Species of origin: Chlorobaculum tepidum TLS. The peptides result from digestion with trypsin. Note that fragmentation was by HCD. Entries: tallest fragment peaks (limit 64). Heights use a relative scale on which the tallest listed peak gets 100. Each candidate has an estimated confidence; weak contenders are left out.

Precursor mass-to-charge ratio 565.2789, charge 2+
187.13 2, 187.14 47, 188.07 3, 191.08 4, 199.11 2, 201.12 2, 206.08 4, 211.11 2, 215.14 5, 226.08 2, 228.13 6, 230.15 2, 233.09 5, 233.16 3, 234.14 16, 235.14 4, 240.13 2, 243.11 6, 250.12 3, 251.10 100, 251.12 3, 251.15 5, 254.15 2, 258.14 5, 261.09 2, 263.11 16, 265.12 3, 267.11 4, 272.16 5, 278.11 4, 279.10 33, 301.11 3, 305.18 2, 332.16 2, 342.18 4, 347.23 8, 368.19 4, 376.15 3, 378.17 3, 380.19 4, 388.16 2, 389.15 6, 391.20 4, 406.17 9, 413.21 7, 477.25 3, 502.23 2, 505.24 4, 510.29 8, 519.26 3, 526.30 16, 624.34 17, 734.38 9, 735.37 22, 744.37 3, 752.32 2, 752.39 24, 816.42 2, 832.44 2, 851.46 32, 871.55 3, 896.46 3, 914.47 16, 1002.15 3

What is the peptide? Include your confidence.
DYVQNYLSK
Probability correct: 99%

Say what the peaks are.
int(LS) (201.12), int(VQ) (228.13), y2 (234.14), int(QN) (243.11), int(NY-CO) (250.12), a2 (251.10), b2-H2O (261.09), int(NY) (278.11), b2 (279.10), int(VQN) (342.18), y3 (347.23), b3 (378.17), int(YVQ) (391.20), int(QNY) (406.17), int(YVQN) (505.24), y4 (510.29), int(QNYL) (519.26), y5 (624.34), y6-H2O (734.38), y6-NH3 (735.37), y6 (752.39), y7 (851.46)

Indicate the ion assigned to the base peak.
m/z 251.10: a2, the first 2 residues (DY), charge 1+, minus CO.

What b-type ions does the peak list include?
b2 and b3.